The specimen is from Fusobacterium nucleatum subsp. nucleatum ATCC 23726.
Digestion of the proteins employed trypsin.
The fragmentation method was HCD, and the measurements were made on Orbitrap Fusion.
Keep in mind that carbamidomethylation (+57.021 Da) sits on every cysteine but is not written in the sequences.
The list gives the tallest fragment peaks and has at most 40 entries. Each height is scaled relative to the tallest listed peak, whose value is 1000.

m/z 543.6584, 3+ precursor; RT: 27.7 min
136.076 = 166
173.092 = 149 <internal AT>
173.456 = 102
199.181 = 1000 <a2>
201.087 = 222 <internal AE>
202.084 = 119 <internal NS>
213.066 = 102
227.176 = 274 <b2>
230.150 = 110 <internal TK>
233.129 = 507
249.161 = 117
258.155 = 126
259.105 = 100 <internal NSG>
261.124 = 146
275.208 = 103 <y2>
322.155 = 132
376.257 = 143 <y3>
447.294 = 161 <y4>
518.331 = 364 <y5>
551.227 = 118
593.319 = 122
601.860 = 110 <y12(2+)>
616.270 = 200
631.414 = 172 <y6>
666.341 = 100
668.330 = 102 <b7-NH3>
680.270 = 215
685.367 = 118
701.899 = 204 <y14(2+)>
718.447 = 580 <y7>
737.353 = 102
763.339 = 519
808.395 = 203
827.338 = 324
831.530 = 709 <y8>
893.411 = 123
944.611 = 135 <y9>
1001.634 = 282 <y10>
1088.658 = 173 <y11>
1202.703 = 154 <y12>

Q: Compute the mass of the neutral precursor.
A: 1627.953 Da, where the mass equals 3 times (m/z − 1.00728).

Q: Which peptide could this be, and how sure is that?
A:
* IIAENSGILSIAATKK, probability 0.99

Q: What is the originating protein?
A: threonine ammonia-lyase (ilvA, D5RDB3), residues 272 to 287.

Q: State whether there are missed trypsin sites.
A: 1 (after K15).

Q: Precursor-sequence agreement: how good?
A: Computed m/z 543.6576, giving +1.5 ppm error.